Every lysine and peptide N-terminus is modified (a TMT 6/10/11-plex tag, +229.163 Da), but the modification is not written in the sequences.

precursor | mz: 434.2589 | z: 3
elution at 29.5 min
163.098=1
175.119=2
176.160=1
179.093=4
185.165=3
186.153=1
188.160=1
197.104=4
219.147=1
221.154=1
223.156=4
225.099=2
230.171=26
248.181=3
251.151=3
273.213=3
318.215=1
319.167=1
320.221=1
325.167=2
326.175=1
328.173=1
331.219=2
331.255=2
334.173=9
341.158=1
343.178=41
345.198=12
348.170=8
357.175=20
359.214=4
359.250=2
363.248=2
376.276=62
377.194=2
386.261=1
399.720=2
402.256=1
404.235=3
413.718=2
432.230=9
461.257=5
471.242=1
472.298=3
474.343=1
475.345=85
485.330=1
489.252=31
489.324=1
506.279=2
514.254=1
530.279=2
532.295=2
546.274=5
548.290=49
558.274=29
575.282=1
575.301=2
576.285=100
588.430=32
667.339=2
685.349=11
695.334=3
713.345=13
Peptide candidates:
* DSGSHLVK (99%)
Mods: only the fixed ones; Formula: C51[13C]8H99N13[15N]2O17; Mass error: -0.3 ppm; Cleavages seen: 7 of 7; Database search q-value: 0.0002; Order not shown by the fragments: none
Fragment matches: int SH-CO = 197.104, int HL-CO = 223.156, int SH = 225.099, intact tag = 230.171, int HL = 251.151, b1 = 345.198, b5-H2O²⁺ = 348.170, b5²⁺ = 357.175, y1-NH3 = 359.250, y4²⁺ = 363.248, y1 = 376.276, a2 = 404.235, b6²⁺ = 413.718, b2 = 432.230, a3 = 461.257, b3-H2O = 471.242, y2 = 475.345, b3 = 489.252, a4 = 548.290, b4-H2O = 558.274, b4 = 576.285, y3 = 588.430, a5 = 685.349, b5-H2O = 695.334, b5 = 713.345

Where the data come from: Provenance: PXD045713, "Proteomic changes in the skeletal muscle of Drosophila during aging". Species: Drosophila melanogaster. Experimental condition: run type: fraction series; strain: w1118; material: thorax (skeletal muscle), male; mixed conditions: age 1 week and 8 weeks; fraction: 14. The digest was prepared with trypsin. Fragmentation by HCD; spectra measured on Orbitrap Fusion.